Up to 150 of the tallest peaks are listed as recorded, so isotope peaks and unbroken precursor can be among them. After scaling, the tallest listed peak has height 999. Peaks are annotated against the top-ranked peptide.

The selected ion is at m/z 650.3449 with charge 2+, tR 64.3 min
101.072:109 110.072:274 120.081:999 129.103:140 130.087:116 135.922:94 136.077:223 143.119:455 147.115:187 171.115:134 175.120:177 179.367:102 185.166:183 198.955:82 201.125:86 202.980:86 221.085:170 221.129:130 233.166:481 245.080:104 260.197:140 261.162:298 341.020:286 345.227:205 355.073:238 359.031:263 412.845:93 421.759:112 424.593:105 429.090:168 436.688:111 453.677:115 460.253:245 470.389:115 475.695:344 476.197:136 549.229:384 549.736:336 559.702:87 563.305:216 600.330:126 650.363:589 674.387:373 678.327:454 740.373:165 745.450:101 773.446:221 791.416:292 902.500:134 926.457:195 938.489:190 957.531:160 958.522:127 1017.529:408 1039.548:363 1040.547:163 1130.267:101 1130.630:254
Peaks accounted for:
y1	147.115
y2	260.197
y5	563.305
y6	678.327
y7	791.416
y8	938.489
y9	1039.548
b2	261.162
y1-H2O	129.103
y1-NH3	130.087
a2	233.166
Imm-F	120.081
y9 13C	1040.547
Best match: IFTFLN(deam)SSEIK
Confidence: very strong, 99%
Chemical formula: C61H94N12O19
Calculated monoisotopic mass: 1298.6758 Da
Precursor mass error: -0.4 ppm
Share of listed intensity explained: 32%
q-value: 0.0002
Order taken from the database: I1-F2, S7-E9

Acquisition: Species of origin: Saccharomyces cerevisiae. Sample conditions: material: mitochondria; genotype: fmp40 deletion; method: Orbitrap Exploris 480, DDA positive mode. Digestion of the proteins employed trypsin. Spectra were acquired by HCD fragmentation.